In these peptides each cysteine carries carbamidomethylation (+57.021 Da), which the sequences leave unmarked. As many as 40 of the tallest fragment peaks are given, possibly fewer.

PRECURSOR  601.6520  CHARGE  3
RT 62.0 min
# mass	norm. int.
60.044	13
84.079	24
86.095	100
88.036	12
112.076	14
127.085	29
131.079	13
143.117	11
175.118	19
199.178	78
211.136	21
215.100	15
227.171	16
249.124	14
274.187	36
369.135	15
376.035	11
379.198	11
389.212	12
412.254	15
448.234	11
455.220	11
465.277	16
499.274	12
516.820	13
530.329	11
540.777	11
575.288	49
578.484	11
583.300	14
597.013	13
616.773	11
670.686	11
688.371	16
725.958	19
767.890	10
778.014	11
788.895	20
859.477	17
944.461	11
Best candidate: LITGSADQSAK[Carbamyl]LWDVR
ID confidence: 40%
Observed mass: 1801.934 Da
Fragment annotation: [(60.044, "imm S"), (86.095, "imm L/I"), (175.118, "y1"), (199.178, "a2"), (215.100, "DV internal"), (227.171, "b2"), (274.187, "y2"), (389.212, "y3"), (575.288, "y4"), (688.371, "y5"), (788.895, "y14²⁺"), (859.477, "y6"), (944.461, "b10")]

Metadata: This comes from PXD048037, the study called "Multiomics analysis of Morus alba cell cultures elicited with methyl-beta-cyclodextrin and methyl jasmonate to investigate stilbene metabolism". The sample under study is from Morus alba. Experimental condition: material: suspension culture cells; extract: total protein, phenol extraction, tryptic digest. The peptides come from proteins digested with trypsin. The mass spectrometer used was 6550 iFunnel Q-TOF LC/MS, with CID as the fragmentation method.